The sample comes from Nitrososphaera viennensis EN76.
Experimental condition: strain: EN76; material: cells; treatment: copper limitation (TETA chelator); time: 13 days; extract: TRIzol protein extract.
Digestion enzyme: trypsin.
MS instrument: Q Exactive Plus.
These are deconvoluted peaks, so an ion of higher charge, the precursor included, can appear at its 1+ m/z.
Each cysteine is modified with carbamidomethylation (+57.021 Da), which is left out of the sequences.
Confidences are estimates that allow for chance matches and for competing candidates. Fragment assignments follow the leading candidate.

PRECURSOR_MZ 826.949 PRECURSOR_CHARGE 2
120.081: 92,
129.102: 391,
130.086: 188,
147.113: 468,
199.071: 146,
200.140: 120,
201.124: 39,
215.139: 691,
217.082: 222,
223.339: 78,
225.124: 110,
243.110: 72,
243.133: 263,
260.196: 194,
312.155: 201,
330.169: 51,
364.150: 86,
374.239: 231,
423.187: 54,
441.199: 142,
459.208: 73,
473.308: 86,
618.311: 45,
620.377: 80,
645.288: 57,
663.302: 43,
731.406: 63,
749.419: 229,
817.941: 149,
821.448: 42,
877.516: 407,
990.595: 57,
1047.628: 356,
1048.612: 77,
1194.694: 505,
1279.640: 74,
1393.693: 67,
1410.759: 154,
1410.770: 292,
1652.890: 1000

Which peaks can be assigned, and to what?
147.113 y1 +K; 260.196 y2 +I; 374.239 y3 +N; 473.308 y4 +V; 620.377 y5 +F; 749.419 y6 +E; 877.516 y7 +K; 990.595 y8 +I; 1047.628 y9 +G; 1194.694 y10 +F; 1410.759 y12 +SE; 243.133 b2 +EL; 330.169 b3 +S; 459.208 b4 +E; 663.302 b6 +FG; 1279.640 b11; 1393.693 b12 +N; 129.102 y1-H2O; 130.086 y1-NH3; 731.406 y6-H2O; 225.124 b2-H2O; 312.155 b3-H2O; 441.199 b4-H2O; 645.288 b6-H2O; 215.139 a2; 817.941 precursor-H2O(2+); 1652.890 precursor; 199.071 int SE-H2O; 201.124 int LS; 217.082 int SE; 364.150 int SEF; 120.081 imm F

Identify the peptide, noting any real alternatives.
ELSEFGIKEFVNIK, probability 99%

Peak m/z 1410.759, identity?
The peak at m/z 1410.759 is assigned to y12, which represents the last 12 residues (SEFGIKEFVNIK), charge 1+.